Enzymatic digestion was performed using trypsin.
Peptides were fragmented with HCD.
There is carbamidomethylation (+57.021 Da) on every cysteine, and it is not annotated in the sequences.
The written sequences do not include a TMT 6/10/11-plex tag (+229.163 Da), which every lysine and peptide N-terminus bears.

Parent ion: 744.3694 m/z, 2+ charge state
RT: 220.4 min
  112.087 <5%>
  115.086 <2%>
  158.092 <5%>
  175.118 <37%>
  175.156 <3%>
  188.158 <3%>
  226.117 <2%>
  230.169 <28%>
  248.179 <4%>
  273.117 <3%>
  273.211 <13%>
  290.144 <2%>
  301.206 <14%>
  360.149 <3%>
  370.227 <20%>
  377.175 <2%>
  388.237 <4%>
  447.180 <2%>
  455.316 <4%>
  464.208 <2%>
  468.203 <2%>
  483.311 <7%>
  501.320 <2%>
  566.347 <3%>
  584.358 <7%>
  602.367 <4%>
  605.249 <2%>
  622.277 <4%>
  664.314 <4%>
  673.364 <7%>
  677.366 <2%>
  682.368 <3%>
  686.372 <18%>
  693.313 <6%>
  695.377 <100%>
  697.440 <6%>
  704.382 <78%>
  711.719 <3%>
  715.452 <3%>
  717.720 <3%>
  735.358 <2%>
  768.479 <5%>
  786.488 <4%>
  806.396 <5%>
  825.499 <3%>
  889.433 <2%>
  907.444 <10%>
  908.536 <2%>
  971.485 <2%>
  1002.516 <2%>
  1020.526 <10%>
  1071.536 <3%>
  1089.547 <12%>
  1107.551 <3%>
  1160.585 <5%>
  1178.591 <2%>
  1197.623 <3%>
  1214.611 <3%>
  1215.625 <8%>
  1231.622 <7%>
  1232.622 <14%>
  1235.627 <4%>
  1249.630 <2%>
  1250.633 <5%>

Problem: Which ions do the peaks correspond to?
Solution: 175.118 [y1], 290.144 [y2], 377.175 [y3], 464.208 [y4], 622.277 [y6], 693.313 [y7], 806.396 [y8], 907.444 [y9], 1020.526 [y10], 301.206 [b1], 468.203 [b2], 158.092 [y1-NH3], 273.117 [y2-NH3], 360.149 [y3-NH3], 447.180 [y4-NH3], 605.249 [y6-NH3], 889.433 [y9-H2O], 1002.516 [y10-H2O], 1089.547 [y11-H3PO4], 370.227 [b2-H3PO4], 483.311 [b3-H3PO4], 584.358 [b4-H3PO4], 697.440 [b5-H3PO4], 768.479 [b6-H3PO4], 825.499 [b7-H3PO4], 1215.625 [b11-H3PO4], 273.211 [a1], 695.377 [precursor-H3PO4^2], 735.358 [precursor-H2O^2], 112.087 [immonium R-NH3], 230.169 [cleaved tag]

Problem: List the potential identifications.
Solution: AS[Phospho]ITLAGTSSDR
Confidence in the match: high, 99%